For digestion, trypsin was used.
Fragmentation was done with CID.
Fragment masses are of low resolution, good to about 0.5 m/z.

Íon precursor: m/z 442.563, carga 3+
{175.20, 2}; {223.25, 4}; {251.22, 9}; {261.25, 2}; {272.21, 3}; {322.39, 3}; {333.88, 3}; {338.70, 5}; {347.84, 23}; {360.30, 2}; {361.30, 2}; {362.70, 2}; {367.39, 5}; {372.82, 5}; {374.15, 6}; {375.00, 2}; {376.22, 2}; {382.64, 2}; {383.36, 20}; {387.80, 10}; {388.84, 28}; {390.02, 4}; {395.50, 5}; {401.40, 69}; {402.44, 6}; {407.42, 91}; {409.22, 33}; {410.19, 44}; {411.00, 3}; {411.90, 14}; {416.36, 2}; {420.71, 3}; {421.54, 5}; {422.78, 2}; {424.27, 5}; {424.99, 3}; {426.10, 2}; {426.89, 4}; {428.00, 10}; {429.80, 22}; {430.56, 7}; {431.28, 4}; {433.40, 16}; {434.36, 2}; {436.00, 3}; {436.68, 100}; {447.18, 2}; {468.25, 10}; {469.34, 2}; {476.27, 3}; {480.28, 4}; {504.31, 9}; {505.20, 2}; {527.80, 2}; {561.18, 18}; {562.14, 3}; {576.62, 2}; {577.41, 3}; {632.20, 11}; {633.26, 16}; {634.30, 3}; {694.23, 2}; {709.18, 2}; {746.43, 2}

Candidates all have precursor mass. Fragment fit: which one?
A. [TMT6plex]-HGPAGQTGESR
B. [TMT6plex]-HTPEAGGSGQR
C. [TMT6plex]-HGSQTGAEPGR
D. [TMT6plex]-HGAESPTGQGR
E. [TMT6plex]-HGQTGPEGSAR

Option B, [TMT6plex]-HTPEAGGSGQR.

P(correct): 0.99
Fragment matches: 347.84 = b4²⁺, 383.36 = b5²⁺, 411.90 = b6²⁺, 429.80 = y9²⁺, 436.68 = precursor-H2O³⁺, 447.18 = y4, 468.25 = b2, 469.34 = b2 iso1, 480.28 = y10²⁺, 504.31 = y5, 505.20 = y5 iso1, 561.18 = y6, 562.14 = y6 iso1, 632.20 = y7